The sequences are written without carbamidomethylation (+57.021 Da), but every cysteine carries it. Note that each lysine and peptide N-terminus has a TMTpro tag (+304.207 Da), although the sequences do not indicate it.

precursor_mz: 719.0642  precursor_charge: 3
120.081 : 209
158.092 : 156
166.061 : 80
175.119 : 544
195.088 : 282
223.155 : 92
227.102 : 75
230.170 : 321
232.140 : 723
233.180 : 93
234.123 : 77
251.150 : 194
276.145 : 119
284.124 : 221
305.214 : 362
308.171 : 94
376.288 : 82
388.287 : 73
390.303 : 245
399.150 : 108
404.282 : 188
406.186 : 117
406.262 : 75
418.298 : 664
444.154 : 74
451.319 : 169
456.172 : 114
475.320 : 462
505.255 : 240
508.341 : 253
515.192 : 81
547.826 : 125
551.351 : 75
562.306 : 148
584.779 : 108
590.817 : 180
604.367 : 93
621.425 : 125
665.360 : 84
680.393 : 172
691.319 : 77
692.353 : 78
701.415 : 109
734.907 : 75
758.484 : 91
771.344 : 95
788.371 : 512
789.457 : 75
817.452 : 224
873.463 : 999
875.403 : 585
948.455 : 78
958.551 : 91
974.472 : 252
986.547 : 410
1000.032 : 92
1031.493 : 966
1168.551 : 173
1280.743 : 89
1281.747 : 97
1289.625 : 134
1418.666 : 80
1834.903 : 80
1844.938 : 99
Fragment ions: 175.119 y1 | 232.140 y2 | 948.455 y8 | 1289.625 y13 | 1418.666 y14 | 547.826 b6++ | 604.367 b7++ | 734.907 b9++ | 158.092 y1-NH3 | 305.214 cleaved tag
Match: KEGGGGITCVLQDGR 0.99
Modifications: only the fixed ones
Molecular formula: C78[13C]14H157N23[15N]4O29S
Monoisotopic mass: 2154.1712 Da
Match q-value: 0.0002
Species: Rattus norvegicus
Neutral mass: 2154.171 Da
Order not fixed by the main ion series: T8-C9, V10-D13

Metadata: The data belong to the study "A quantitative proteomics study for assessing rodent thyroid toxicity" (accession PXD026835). The sample analysed here came from Rattus norvegicus. The sample: strain: Wistar (RjHan:WI), male; material: liver; fraction: 2. The enzyme used for digestion was trypsin. Setup: Q Exactive HF, HCD.